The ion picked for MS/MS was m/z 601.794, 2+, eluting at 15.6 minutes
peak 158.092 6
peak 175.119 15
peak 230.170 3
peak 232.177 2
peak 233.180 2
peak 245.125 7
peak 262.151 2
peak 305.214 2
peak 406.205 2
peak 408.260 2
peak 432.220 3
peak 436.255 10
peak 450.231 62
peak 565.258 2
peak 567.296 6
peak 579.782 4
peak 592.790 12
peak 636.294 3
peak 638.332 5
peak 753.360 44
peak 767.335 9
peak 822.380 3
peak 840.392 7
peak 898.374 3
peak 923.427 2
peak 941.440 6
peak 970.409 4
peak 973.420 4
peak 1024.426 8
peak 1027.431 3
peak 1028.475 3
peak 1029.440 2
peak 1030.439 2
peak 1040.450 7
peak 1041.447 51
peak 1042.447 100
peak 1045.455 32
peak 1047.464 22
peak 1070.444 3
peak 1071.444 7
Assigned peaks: 175.119 [y1]; 262.151 [y2]; 450.231 [y4]; 565.258 [y5]; 636.294 [y6]; 767.335 [y7]; 436.255 [b1]; 567.296 [b2]; 638.332 [b3]; 753.360 [b4]; 840.392 [b5]; 941.440 [b6]; 1028.475 [b7]; 158.092 [y1-NH3]; 245.125 [y2-NH3]; 432.220 [y4-H2O]; 822.380 [b5-H2O]; 923.427 [b6-H2O]; 408.260 [a1]; 592.790 [p-H2O^2+]; 305.214 [cleaved tag]
Leading candidate: [+304.2071]-MMADSTSR
ID confidence: secure
Next best: none
Modifications: a TMTpro tag on the N-terminus
Formula: C41[13C]7H84N12[15N]2O17S2
Bonds covered: 7 of 7
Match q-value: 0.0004
Source protein: V-type proton ATPase catalytic subunit A (Atp6v1a, P50516)
Protein positions: 346-353
Organism: Mus musculus
Observed mass: 1201.573 Da
Termini: one end was not made by the enzyme

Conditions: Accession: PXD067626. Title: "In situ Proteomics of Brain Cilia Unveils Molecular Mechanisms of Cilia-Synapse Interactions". Source species: Mus musculus. Experimental condition: extract: streptavidin-enriched biotinylated proteins; fraction: fraction 5. The proteins had been digested by trypsin. Fragmentation by HCD.